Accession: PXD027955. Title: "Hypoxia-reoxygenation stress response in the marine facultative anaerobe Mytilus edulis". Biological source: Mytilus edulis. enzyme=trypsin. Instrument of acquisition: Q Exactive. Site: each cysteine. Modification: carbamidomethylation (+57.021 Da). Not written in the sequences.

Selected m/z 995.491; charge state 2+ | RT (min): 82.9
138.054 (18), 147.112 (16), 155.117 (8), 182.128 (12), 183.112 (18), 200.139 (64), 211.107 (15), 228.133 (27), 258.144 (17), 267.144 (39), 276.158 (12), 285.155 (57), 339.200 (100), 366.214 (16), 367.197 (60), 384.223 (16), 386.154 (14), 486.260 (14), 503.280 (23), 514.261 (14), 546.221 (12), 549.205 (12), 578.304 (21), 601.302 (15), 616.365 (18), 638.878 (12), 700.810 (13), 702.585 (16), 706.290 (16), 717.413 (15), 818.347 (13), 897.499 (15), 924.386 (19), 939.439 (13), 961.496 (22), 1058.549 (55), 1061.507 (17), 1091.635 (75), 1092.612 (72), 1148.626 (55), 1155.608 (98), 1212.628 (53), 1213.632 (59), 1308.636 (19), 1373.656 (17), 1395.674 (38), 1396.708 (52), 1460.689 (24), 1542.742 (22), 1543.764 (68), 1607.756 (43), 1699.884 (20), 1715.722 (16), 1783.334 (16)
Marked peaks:
147.112: y1
200.139: a2
211.107: b2-NH3
228.133: b2
258.144: y2-H2O
267.144: b3-H2O
276.158: y2
285.155: b3
366.214: b4-H2O
367.197: b4-NH3
384.223: b4
486.260: y4-NH3
503.280: y4
514.261: b5-NH3
578.304: y10++
601.302: b6-NH3
616.365: y5
717.413: y6
818.347: b8-NH3
897.499: y8-CH4SO
961.496: y8
1058.549: y9
1148.626: y11-CH4SO
1155.608: y10
1212.628: y11
1213.632: y11 isotope
Matches:
  QVGVFSCGPPPM[Oxidation]TLQVEK [very high]
Modified residues: oxidation on M12 | Calculated mass: 1988.9700 Da | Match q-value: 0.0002 | Species: Mytilus edulis | Residues the ladder does not order: Q1-V2, F5-C7, P11-M12, Q15-V16